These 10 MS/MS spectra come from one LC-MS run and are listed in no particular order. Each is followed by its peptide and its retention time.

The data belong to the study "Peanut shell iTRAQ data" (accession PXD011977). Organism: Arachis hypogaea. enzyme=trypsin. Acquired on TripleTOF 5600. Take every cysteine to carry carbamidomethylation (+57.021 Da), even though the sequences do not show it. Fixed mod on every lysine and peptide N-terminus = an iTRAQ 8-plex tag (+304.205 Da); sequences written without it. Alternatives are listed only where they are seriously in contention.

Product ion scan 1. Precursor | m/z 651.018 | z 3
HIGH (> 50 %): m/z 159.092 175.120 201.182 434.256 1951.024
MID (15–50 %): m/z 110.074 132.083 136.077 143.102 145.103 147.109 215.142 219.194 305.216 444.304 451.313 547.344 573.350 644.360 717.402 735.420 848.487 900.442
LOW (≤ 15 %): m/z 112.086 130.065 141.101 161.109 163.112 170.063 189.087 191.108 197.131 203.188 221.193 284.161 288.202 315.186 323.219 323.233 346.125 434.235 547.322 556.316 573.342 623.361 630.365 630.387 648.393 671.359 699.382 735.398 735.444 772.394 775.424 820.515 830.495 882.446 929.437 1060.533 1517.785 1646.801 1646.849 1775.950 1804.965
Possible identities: {"EITSIWQTDELRR": "99%"}
Fragment annotation: 159.092 W immonium; 175.120 y1+; 305.216 tag ion; 346.125 internal-TDE; 434.256 b1+; 444.304 y3+; 547.344 b2+; 556.316 y4-NH3+; 573.350 y4+; 630.387 b3-H2O+; 648.393 b3+; 671.359 y5-NH3+; 717.402 b4-H2O+; 735.420 b4+; 772.394 y6-NH3+; 820.515 a5+; 830.495 b5-H2O+; 848.487 b5+; 900.442 y7-NH3+; 1517.785 y12+
RT: 26.3 min

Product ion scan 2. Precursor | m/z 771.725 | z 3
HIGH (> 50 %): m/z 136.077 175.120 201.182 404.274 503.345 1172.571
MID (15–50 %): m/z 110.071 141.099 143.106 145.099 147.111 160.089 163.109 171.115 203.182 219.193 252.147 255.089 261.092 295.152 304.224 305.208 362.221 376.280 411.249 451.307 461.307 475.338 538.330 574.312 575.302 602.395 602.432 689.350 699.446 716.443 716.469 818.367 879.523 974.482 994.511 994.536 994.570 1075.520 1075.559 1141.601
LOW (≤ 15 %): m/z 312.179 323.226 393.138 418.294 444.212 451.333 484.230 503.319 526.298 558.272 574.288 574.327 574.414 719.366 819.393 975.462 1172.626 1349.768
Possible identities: {"VVVNYDFPTGVEDYVHR": "99%"}
Fragment annotation: 110.071 H immonium; 136.077 Y immonium; 175.120 y1+; 295.152 y2-NH3+; 312.179 y2+; 376.280 a1+; 393.138 internal-NYD; 404.274 b1+; 411.249 y3+; 503.345 b2+; 574.312 y4+; 574.414 a3+; 689.350 y5+; 699.446 b4-NH3+; 716.469 b4+; 818.367 y6+; 879.523 b5+; 974.482 y8+; 994.536 b6+; 1075.520 y9+; 1141.601 b7+; 1172.571 y10+
RT: 31.8 min

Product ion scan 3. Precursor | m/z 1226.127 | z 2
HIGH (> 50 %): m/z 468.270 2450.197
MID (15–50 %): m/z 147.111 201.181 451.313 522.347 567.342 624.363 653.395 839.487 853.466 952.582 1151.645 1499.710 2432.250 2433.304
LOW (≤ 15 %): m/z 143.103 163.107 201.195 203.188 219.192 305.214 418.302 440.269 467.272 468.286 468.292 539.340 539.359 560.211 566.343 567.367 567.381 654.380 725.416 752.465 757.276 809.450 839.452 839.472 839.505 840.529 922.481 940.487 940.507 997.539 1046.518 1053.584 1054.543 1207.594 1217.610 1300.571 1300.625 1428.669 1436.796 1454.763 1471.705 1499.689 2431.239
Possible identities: {"YVGTQSGGMDQAISVMAK": "99%"}
Fragment annotation: 305.214 tag ion; 451.313 y1+; 468.270 b1+; 522.347 y2+; 539.359 a2+; 567.342 b2+; 624.363 b3+; 653.395 y3+; 725.416 b4+; 752.465 y4+; 839.487 y5+; 853.466 b5+; 922.481 b6-H2O+; 940.507 b6+; 952.582 y6+; 997.539 b7+; 1054.543 b8+; 1217.610 precursor-NH3++; 1300.625 b10+; 1428.669 b11+; 1454.763 y11+; 1471.705 a12+; 1499.710 b12+
RT: 26.6 min

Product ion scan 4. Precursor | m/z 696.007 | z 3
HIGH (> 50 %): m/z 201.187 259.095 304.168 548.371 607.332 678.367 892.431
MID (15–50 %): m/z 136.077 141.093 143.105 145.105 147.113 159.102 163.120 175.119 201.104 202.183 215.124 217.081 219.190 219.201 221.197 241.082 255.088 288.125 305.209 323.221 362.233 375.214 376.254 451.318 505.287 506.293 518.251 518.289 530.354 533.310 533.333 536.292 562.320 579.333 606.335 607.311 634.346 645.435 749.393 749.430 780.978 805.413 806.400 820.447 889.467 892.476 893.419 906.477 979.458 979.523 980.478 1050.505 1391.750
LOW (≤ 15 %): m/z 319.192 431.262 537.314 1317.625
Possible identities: {"GSSAAAASEASSSSIVDER": "99%"}
Fragment annotation: 175.119 y1+; 305.209 tag ion; 362.233 b1+; 431.262 b2-H2O+; 518.251 y4+; 518.289 b3-H2O+; 536.292 b3+; 607.332 b4+; 678.367 b5+; 805.413 y7+; 820.447 b7+; 889.467 b8-H2O+; 892.431 y8+; 979.458 y9+; 1050.505 y10+
RT: 10.2 min

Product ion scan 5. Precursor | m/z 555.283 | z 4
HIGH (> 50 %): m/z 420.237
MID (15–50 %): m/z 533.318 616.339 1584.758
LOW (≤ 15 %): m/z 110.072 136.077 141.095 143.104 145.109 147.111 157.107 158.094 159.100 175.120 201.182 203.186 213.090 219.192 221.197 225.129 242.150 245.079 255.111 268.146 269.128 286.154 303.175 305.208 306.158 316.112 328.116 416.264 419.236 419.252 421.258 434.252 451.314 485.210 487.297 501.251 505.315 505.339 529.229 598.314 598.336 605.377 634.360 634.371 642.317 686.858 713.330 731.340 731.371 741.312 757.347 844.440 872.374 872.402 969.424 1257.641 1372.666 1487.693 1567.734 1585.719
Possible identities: {"DITPDDRQELDEALQR": "99%"}
Fragment annotation: 157.107 y1-H2O+; 158.094 y1-NH3+; 175.120 y1+; 242.150 internal-LQ; 286.154 y2-NH3+; 303.175 y2+; 305.208 tag ion; 316.112 internal-DEA; 416.264 y3+; 420.237 b1+; 487.297 y4+; 533.318 b2+; 598.336 y5-H2O+; 616.339 y5+; 634.371 b3+; 731.371 y6+; 741.312 internal-PDDRQE; 844.440 y7+; 1257.641 y10+; 1372.666 y11+; 1487.693 y12+; 1567.734 y13-NH3+; 1584.758 y13+
RT: 19.0 min

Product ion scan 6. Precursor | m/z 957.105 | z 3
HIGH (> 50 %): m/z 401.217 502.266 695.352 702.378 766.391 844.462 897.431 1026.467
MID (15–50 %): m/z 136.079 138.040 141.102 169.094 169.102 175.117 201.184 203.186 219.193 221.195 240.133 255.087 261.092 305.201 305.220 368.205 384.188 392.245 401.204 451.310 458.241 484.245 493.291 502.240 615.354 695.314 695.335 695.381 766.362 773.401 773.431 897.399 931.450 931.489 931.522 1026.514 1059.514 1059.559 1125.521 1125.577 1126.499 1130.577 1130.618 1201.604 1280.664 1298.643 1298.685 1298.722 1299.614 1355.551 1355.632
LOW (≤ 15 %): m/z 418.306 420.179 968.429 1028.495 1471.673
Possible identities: {"STSDAMEVDDDTPAAQSAASLTPER": "99%"}
Fragment annotation: 175.117 y1+; 240.133 internal-PAA; 261.092 internal-ME; 384.188 y3-NH3+; 392.245 b1+; 401.217 y3+; 484.245 y4-H2O+; 493.291 b2+; 502.266 y4+; 615.354 y5+; 695.352 b4+; 702.378 y6+; 766.391 b5+; 773.401 y7+; 844.462 y8+; 897.431 b6+; 931.489 y9+; 1026.467 b7+; 1059.559 y10+; 1125.521 b8+; 1130.577 y11+; 1201.604 y12+; 1280.664 y13-H2O+; 1298.685 y13+
RT: 19.2 min

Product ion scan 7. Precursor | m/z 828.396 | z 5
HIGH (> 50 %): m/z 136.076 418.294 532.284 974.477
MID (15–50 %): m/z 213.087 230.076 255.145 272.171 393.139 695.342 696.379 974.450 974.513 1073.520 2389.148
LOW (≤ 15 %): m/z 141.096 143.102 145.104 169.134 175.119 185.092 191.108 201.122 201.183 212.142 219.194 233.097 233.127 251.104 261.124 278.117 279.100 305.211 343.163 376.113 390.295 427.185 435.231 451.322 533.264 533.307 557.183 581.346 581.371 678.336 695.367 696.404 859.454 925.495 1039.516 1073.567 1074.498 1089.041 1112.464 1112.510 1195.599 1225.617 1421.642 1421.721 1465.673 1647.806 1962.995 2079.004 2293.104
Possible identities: {"IYDYDVYNDLGNPDVDNSLARPVLGGSSEYPYPR": "99%"}
Fragment annotation: 136.076 Y immonium; 175.119 y1+; 185.092 internal-PD-CO; 201.122 internal-SL; 213.087 internal-PD; 230.076 internal-ND; 233.127 internal-YP-CO; 255.145 y2-NH3+; 261.124 internal-YP; 272.171 y2+; 305.211 tag ion; 343.163 internal-NDL; 390.295 a1+; 393.139 internal-YND; 418.294 b1+; 435.231 y3+; 532.284 y4+; 557.183 internal-YDYD; 581.371 b2+; 678.336 y5-NH3+; 695.342 y5+; 696.379 b3+; 859.454 b4+; 974.477 b5+; 1039.516 y19++; 1073.567 b6+; 1089.041 y20++; 1112.510 y10+; 1421.721 y13+; 1465.673 b9+; 1962.995 y18+; 2389.148 y22+
RT: 43.3 min

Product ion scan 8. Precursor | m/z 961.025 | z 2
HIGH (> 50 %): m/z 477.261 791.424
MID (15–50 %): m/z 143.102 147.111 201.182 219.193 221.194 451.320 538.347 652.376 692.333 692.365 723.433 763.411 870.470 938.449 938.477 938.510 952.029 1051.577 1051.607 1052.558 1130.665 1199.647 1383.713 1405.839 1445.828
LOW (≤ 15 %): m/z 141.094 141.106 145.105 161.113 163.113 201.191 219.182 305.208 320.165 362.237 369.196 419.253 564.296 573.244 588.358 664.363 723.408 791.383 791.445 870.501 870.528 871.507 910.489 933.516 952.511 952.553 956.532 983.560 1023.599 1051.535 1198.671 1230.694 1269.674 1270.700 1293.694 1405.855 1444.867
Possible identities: {"GDSQVFLFANSK": "99%"}
Fragment annotation: 362.237 b1+; 451.320 y1+; 477.261 b2+; 538.347 y2+; 564.296 b3+; 664.363 a4+; 692.365 b4+; 723.433 y4+; 791.424 b5+; 870.501 y5+; 871.507 y5+ isotope; 938.477 b6+; 952.029 precursor-H2O++; 952.511 precursor-NH3++; 1051.577 b7+; 1130.665 y7+; 1269.674 b9+; 1383.713 b10+
RT: 24.6 min

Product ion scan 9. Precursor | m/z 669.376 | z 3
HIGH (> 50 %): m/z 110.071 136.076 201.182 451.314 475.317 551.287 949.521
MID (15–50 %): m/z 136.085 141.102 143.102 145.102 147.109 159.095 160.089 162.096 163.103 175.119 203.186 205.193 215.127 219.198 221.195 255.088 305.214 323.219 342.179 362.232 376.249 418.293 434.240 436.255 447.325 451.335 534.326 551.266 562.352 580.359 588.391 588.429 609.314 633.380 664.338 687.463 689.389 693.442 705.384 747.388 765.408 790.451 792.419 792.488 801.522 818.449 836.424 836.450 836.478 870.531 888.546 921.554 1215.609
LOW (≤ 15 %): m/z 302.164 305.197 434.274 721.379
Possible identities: {"GIIVNSFYEVEK": "99%"}
Fragment annotation: 136.076 Y immonium; 362.232 b1+; 447.325 a2+; 451.314 y1+; 475.317 b2+; 551.287 y6-NH3++; 562.352 y2-H2O+; 580.359 y2+; 588.391 b3+; 687.463 b4+; 790.451 y4-H2O+; 801.522 b5+; 870.531 b6-H2O+; 888.546 b6+
RT: 32.4 min

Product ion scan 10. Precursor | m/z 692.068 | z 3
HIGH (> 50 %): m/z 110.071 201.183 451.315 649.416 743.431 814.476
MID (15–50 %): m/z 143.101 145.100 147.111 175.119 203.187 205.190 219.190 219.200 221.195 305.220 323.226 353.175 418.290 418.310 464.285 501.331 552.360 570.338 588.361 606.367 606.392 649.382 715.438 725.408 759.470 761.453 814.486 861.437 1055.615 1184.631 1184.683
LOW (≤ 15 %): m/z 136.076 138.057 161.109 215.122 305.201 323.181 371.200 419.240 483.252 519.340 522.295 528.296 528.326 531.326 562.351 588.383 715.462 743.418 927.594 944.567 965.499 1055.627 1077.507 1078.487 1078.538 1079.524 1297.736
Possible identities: {"ITSHALQELQPTK": "99%"}
Fragment annotation: 110.071 H immonium; 418.290 b1+; 451.315 y1+; 464.285 b6++; 501.331 b2-H2O+; 519.340 b2+; 552.360 y2+; 588.361 b3-H2O+; 606.367 b3+; 649.382 b9++; 649.416 y3+; 715.438 a4+; 725.408 b4-H2O+; 743.431 b4+; 759.470 y4-H2O+; 814.476 b5+; 1055.615 b7+; 1184.631 b8+; 1297.736 b9+
RT: 18.0 min